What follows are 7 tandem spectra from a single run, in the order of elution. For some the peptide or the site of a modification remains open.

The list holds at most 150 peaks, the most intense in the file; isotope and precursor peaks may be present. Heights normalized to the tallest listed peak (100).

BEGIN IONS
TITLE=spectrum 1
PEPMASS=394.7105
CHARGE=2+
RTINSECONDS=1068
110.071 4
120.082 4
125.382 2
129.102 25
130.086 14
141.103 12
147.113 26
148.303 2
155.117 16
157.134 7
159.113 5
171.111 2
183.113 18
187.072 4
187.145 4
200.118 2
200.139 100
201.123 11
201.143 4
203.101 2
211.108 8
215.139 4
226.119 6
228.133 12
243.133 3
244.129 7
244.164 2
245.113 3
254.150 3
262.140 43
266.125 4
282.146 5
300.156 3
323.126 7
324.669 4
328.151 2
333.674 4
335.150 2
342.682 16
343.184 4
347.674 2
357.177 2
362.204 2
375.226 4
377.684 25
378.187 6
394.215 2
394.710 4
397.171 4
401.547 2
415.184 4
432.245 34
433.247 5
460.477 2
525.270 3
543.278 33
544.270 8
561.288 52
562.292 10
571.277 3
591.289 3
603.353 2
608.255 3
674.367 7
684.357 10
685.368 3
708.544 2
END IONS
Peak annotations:
129.10 y1-H2O
130.09 y1-NH3
147.11 y1
171.11 internal GI
187.07 internal EG
200.14 a2
201.14 a2 isotope
211.11 b2-NH3
215.14 internal IE-CO
228.13 b2
243.13 internal IE
244.13 y2-H2O
245.11 y2-NH3
262.14 y2
282.15 internal IEG-H2O
300.16 internal IEG
357.18 b3
375.23 y3
394.71 precursor 2+
397.17 b4-NH3
415.18 internal EGID
432.25 y4
433.25 y4 isotope
543.28 y5-H2O
561.29 y5
562.29 y5 isotope
674.37 y6
Top candidate: NIEGIDK
Probability: 95%
Modified residues: none | Explained intensity: 66% | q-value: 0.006 | Species: Mus musculus

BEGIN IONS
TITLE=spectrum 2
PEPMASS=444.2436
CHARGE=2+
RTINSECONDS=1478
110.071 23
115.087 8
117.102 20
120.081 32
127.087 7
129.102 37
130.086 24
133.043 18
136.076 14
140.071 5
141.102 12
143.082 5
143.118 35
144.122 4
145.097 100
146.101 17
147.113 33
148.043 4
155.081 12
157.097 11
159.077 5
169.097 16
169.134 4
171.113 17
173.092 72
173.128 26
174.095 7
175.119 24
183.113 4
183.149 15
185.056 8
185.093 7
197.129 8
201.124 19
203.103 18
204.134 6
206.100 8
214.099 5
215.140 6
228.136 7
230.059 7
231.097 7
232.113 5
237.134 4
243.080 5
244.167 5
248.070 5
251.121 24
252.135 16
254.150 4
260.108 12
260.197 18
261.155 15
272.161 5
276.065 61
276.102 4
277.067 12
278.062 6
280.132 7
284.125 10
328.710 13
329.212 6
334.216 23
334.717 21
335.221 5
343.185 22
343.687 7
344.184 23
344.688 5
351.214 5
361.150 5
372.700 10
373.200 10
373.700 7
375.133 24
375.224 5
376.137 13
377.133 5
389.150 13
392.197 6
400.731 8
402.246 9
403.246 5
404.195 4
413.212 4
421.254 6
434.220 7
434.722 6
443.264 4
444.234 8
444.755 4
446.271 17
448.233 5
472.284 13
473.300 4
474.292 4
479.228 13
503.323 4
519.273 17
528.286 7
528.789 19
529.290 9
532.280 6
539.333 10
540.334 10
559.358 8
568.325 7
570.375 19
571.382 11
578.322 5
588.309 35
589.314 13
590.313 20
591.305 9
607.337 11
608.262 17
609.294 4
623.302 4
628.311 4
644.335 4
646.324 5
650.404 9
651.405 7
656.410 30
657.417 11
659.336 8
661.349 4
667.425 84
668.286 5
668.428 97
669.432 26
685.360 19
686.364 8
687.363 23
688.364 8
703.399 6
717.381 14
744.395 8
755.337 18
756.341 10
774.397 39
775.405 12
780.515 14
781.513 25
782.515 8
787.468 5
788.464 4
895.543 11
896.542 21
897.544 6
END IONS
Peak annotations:
129.10 y1-H2O
130.09 y1-NH3
143.12 a2
144.12 a2 isotope
147.11 y1
171.11 b2
228.14 b3
260.20 y2
375.22 y3
474.29 y4
717.38 y7
774.40 y8
775.41 y8 isotope
Top candidate: LGGGEVDLK
Probability: 85%
Modified residues: none | Explained intensity: 12% | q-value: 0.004 | Species: Mus musculus
Probably co-isolated: TAVC[+57.0215]DIPPRGLK [z=3] - b2 173.09, b3 272.16, y5 570.38, y6 667.43, y7 780.52

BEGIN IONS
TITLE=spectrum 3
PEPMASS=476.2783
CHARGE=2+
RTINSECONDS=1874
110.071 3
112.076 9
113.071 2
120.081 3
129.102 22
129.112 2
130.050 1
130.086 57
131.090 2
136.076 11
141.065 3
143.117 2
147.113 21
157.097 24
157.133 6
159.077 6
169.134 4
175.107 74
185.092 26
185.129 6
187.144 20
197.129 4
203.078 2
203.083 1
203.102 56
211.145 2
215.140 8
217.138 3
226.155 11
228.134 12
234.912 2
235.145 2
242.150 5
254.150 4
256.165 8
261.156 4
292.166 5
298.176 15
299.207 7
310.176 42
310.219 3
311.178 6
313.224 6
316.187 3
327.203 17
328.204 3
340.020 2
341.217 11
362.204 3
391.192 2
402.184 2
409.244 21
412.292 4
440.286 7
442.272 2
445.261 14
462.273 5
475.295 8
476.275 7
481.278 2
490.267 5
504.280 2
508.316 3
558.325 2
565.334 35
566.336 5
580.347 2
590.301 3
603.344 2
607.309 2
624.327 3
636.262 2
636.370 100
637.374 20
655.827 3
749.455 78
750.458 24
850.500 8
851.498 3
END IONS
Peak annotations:
129.10 y1-H2O
130.09 y1-NH3
131.09 y1-NH3 isotope
136.08 immonium Y
147.11 y1
187.14 a2
197.13 b2-H2O
215.14 b2
292.17 y2-H2O
298.18 b3-H2O
310.18 y2
311.18 y2 isotope
316.19 b3
327.20 internal LNV
328.20 internal LNV isotope
409.24 y3
476.28 precursor 2+
490.27 internal LNVY
636.37 y5
637.37 y5 isotope
850.50 y7
851.50 y7 isotope
Top candidate: TITLNVYK
Probability: 85%
Modified residues: none | Explained intensity: 43% | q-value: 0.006

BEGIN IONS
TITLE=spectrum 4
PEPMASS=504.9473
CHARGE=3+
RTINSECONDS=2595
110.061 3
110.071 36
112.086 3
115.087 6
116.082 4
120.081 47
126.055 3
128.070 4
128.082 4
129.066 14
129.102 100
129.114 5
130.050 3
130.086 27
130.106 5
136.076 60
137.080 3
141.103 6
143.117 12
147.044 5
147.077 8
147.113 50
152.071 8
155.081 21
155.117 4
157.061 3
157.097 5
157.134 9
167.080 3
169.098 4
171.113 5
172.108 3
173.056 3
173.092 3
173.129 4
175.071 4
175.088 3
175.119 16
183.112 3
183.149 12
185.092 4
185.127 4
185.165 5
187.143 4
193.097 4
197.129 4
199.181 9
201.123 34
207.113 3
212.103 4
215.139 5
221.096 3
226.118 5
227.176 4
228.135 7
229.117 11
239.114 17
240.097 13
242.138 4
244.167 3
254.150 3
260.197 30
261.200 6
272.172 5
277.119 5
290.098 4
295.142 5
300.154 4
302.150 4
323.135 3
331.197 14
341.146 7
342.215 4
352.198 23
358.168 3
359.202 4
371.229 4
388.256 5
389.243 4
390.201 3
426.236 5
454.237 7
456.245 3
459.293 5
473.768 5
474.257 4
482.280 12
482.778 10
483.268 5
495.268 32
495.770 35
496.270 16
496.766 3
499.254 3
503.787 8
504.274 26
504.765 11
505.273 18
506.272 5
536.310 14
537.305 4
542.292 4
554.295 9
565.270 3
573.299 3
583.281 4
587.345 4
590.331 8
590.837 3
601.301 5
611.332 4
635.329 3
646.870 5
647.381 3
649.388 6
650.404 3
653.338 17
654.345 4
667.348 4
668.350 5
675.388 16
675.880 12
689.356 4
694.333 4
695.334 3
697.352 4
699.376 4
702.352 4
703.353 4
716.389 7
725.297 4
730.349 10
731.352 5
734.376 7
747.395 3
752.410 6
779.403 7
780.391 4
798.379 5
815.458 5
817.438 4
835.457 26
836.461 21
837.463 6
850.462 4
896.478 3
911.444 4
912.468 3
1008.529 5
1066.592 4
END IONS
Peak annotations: none made
Top candidate: no confident match

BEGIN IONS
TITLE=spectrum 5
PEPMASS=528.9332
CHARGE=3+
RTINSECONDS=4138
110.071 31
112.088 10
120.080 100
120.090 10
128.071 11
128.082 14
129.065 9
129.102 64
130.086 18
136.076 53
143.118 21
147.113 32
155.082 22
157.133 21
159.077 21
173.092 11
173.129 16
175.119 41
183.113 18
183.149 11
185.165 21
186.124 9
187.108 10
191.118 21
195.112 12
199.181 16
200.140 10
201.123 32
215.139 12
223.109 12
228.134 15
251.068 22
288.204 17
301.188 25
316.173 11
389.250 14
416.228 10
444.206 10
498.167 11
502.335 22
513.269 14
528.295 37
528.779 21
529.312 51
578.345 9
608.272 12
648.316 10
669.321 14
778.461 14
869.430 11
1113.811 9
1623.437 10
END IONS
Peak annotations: none made
Top candidate: unknown

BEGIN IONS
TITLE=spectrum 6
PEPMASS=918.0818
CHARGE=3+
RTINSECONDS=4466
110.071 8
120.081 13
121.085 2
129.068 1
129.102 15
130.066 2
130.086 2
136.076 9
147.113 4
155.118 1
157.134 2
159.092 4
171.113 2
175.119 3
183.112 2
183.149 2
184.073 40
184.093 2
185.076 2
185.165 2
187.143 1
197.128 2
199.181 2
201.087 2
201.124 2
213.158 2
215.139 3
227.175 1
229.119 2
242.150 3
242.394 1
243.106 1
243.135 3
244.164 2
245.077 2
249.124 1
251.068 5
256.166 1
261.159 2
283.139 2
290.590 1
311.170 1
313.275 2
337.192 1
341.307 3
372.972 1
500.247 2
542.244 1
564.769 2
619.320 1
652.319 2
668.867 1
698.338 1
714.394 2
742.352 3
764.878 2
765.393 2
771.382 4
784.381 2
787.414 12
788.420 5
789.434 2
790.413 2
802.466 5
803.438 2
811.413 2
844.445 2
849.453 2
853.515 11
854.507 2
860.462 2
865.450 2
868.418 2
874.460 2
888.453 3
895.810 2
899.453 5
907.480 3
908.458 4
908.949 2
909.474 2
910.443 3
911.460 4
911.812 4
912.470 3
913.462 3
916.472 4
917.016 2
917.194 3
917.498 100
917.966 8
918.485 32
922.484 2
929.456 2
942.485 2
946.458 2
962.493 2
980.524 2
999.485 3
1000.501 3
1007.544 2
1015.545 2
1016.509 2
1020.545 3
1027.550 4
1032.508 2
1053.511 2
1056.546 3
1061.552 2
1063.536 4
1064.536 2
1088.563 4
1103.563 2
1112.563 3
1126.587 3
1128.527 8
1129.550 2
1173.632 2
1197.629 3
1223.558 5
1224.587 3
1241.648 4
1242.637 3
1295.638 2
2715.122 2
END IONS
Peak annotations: none made
Top candidate: no confident match

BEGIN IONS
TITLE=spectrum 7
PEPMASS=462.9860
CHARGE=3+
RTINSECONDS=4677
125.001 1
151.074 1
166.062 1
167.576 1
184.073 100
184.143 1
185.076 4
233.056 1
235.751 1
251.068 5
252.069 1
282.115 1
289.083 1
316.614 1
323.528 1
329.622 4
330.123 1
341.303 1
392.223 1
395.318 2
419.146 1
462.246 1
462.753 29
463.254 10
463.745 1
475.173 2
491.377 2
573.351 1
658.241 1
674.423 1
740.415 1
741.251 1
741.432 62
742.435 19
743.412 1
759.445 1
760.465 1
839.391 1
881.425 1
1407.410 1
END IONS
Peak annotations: none made
Top candidate: unassigned

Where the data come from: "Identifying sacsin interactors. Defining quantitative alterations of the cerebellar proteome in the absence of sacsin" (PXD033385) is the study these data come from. Organisms in this study: Homo sapiens and Mus musculus. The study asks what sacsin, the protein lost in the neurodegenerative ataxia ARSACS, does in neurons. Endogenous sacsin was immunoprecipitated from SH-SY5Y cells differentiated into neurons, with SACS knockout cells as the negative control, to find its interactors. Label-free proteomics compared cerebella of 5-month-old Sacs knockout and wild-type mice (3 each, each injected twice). Experimental condition: strain: C57BL/6; material: cerebellum; genotype: Sacs knockout; extract: whole tissue lysate (8 M urea); method: Orbitrap Exploris 480. Enzymatic digestion was performed using trypsin. Dissociation method: HCD.